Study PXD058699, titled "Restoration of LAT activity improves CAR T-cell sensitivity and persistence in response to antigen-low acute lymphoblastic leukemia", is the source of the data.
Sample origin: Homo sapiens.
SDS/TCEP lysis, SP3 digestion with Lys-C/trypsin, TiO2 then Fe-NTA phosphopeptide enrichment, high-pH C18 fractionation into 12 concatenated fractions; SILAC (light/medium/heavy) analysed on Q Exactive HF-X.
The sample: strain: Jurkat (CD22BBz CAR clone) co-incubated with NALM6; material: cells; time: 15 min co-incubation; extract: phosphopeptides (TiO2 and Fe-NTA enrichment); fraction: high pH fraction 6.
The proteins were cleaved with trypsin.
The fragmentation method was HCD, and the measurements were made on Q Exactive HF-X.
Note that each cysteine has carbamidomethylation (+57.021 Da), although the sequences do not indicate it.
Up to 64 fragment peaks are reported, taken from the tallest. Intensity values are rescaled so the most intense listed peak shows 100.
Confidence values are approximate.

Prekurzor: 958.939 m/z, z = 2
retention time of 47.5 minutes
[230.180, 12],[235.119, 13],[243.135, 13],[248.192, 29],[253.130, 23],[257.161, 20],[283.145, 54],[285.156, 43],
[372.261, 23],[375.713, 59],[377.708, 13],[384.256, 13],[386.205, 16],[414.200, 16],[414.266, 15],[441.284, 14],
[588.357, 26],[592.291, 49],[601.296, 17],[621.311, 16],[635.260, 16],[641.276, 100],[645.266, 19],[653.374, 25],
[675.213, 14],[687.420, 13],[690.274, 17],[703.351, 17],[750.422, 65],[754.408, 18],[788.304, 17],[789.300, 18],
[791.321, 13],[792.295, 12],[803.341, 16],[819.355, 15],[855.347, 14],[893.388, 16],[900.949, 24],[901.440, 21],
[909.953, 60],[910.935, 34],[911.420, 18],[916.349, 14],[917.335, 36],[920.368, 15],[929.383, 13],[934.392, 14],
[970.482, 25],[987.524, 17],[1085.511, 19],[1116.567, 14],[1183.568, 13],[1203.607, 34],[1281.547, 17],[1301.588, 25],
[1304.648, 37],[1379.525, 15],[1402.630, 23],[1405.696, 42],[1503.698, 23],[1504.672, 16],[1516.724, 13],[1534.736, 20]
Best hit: GNIETTSEDGQVFS(+79.97)PKK
Assignment confidence: firm
Mods: phosphorylation on S14 | Chemical formula: C78H126N21O33P | Backbone bonds with an ion: 7 of 16 | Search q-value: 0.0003 | Taxon: Homo sapiens | Precursor neutral mass: 1915.863 Da
Explained peaks:
y3 372.261
y8 970.482
y9 1085.511
y11 1301.588
y12 1402.630
y13 1503.698
b3 285.156
b4 414.200
y4-H3PO4 441.284
y5-H3PO4 588.357
y6-H3PO4 687.420
y9-H3PO4 987.524
y10-H3PO4 1116.567
y11-H3PO4 1203.607
y12-H3PO4 1304.648
y13-H3PO4 1405.696
y13-H3PO4++ 703.351
y14-H3PO4 1534.736
b9-H2O 929.383
a3 257.161
a4 386.205
parent-H3PO4++ 909.953